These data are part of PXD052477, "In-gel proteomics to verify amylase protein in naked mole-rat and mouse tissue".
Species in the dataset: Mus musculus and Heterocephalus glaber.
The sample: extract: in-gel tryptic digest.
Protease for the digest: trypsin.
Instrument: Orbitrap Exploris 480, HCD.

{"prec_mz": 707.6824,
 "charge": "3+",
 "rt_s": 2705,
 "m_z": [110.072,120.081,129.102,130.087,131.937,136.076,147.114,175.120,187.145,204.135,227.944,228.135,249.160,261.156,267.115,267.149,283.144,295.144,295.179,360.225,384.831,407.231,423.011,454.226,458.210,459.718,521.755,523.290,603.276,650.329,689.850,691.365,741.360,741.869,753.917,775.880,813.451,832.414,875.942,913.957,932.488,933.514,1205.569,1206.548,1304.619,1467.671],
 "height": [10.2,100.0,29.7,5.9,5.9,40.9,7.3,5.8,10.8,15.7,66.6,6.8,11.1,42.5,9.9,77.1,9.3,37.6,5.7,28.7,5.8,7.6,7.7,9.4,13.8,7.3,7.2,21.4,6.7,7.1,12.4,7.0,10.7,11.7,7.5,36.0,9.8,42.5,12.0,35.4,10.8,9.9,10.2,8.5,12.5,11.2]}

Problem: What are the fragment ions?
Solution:
120.081,immonium F
267.149,a2
832.414,y15 2+
261.156,y3
136.076,immonium Y
295.144,b2
775.880,y14 2+
913.957,y16 2+
129.102,y1-H2O
360.225,y4
523.290,y5
204.135,y2
458.210,b3
689.850,y12 2+
147.114,y1
228.135,internal-NI
130.087,y1-NH3

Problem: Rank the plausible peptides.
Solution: FFYLGDDRNIEEVYVGGK (0.99)

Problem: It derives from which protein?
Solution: Guanine deaminase (Gda, A0AAX6NWD1, Heterocephalus glaber), residues 504 to 521 (other genes whose proteins hold it: 1).

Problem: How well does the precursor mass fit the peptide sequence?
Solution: Calculated m/z 707.6811 implies an error of +1.8 ppm.

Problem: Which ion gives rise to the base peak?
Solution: Peak m/z 120.081 -> immonium F: the immonium ion of phenylalanine.